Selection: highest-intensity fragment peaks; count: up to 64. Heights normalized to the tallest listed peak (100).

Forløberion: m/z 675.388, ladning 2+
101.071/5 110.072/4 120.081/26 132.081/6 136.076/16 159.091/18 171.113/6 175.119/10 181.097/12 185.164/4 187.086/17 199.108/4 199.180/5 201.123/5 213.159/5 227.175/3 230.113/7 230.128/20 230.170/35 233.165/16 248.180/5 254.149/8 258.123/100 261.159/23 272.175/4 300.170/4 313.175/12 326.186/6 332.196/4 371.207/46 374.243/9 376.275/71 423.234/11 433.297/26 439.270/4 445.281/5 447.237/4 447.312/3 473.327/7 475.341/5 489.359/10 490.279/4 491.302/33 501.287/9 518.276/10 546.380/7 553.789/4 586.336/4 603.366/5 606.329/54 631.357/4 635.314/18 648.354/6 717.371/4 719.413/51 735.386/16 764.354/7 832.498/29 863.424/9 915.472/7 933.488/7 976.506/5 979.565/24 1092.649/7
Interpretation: AWLFLIDDK[+229.1629]
Certainty: firm, 99%
Modifications: a TMT 6/10/11-plex tag on K9; Share of listed intensity explained: 66%; Bonds covered: 7 of 8; From protein: DNA gyrase subunit B (gyrB, A0A6P1ZNB8); Precursor neutral mass: 1348.761 Da; Order not shown by the fragments: A1-W2
Ion assignments:
258.123 → b_2
376.275 → y_1
606.329 → y_3
719.413 → y_4
371.207 → b_3
230.170 → cleaved tag
491.302 → y_2
832.498 → y_5
120.081 → imm F
979.565 → y_6
261.159 → internal LF
230.128 → a_2
159.091 → imm W
233.165 → internal LF-CO
518.276 → b_4
374.243 → internal LFL
1092.649 → y_7
199.180 → internal LI-CO
603.366 → a_5
300.170 → internal WL
490.279 → a_4
447.237 → internal WLF
631.357 → b_5
272.175 → internal WL-CO
227.175 → internal LI

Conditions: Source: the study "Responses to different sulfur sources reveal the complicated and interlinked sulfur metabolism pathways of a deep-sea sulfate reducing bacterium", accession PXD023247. The sample is from Oceanidesulfovibrio marinus. Conditions of this sample: run type: fraction series; strain: CS1; material: cells. Proteins were subjected to digestion with trypsin. Instrument = Q Exactive Plus; fragmentation = HCD.